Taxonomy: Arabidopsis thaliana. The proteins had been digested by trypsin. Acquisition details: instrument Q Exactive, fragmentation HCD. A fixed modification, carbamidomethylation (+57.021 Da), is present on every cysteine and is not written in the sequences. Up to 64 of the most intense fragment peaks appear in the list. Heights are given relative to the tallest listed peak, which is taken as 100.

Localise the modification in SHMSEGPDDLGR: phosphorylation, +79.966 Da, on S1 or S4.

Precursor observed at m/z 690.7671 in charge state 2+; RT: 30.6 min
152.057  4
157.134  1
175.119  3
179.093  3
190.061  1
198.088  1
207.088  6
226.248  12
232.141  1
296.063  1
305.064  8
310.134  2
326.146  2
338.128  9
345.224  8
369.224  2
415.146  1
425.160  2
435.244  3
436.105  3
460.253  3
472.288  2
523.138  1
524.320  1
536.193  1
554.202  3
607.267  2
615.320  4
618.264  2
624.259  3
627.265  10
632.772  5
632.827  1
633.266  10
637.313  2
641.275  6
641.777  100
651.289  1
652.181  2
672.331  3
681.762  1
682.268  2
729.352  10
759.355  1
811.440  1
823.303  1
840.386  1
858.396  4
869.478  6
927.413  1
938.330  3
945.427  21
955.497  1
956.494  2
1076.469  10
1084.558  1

S1 accounts for b2 at 305.064, y9 at 945.427 and y10 at 1076.469, which S4 cannot do. Modification site S1, peptide S[+79.9663]HMSEGPDDLGR.

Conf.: 99%
Fragment assignments:
175.119,y1
232.141,y2
345.224,y3
460.253,y4
672.331,y6
729.352,y7
858.396,y8
945.427,y9
1076.469,y10
607.267,y11++
305.064,b2
436.105,b3
523.138,b4
652.181,b5
840.386,y8-H2O
927.413,y9-H2O
207.088,b2-H3PO4
338.128,b3-H3PO4
425.160,b4-H3PO4
554.202,b5-H3PO4
823.303,b8-H3PO4
938.330,b9-H3PO4
641.777,precursor-H3PO4++
681.762,precursor-H2O++
682.268,precursor-H2O++ 13C